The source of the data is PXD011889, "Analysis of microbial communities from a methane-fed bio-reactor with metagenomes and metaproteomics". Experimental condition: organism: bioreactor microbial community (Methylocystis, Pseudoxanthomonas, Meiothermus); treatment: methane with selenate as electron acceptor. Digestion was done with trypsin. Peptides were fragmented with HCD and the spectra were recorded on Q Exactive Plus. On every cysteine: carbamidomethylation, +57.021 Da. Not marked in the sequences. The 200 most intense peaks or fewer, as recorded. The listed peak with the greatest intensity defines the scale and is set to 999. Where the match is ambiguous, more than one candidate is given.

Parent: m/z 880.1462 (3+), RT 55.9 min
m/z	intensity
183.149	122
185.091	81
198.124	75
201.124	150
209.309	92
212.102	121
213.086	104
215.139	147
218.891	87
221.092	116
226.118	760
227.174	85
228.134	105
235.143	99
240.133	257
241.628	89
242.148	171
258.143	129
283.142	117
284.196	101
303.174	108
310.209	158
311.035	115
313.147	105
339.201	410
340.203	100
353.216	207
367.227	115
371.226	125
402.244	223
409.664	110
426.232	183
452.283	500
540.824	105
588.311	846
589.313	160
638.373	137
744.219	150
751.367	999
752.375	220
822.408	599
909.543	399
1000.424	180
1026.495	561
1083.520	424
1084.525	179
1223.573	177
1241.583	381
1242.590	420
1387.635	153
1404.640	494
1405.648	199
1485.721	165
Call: VGITLLSPQLLVYGTGGFAYGEVQR, highly likely
Formula: C122H192N30O35; Calculated mass: 2637.4166 Da; Precursor mass error: +0.1 ppm; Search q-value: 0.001; Order not fixed by the main ion series: V1-T4, L5-Q9, L10-V12, G14-T15, G17-F18, G21-E22, Q24-R25
Fragment annotation: int. SP (185.09) | int. PQ-CO (198.12) | int. LS (201.12) | int. IT (215.14) | int. YG (221.09) | int. PQ (226.12) | int. LL (227.17) | int. VQ (228.13) | int. QL (242.15) | y2 (303.17) | int. SPQ (313.15) | int. PQL (339.20) | int. PQL M+1 (340.20) | b4-H2O (353.22) | b4 (371.23) | y3 (402.24) | int. LSPQ (426.23) | int. PQLL (452.28) | y5 (588.31) | y5 M+1 (589.31) | y6 (751.37) | y6 M+1 (752.38) | y7 (822.41) | b9 (909.54) | y9 (1026.50) | y10 (1083.52) | y10 M+1 (1084.53) | y12-H2O (1223.57) | y12 (1241.58) | y12 M+1 (1242.59) | y13-NH3 (1387.64) | y13 (1404.64) | y13 M+1 (1405.65) | y14-H2O (1485.72)